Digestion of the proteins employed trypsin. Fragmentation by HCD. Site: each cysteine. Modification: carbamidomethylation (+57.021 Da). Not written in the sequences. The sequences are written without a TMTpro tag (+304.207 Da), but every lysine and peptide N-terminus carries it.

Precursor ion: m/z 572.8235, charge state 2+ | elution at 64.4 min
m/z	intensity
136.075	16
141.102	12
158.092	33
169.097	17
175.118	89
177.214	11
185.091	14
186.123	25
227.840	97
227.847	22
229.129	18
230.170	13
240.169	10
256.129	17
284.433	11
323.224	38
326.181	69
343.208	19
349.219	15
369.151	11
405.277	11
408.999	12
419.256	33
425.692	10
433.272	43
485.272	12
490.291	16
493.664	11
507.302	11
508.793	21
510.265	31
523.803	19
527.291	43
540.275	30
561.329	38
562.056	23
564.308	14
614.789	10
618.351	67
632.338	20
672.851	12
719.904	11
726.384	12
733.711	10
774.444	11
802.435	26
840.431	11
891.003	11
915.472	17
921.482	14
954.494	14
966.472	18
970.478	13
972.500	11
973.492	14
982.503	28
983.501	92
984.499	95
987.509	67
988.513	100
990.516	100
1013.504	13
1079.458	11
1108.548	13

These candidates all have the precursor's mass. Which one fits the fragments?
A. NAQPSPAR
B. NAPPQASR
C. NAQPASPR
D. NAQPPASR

Choice A (NAQPSPAR).

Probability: 95%
Peaks accounted for: y1-NH3 (158.09); y1 (175.12); y2-NH3 (229.13); int(SPA) (256.13); y3-NH3 (326.18); y3 (343.21); b1 (419.26); b2 (490.29); y5-NH3 (510.27); y5 (527.29); parent-NH3++ (564.31); b3 (618.35); y7 (726.38); a5 (774.44); b5 (802.44)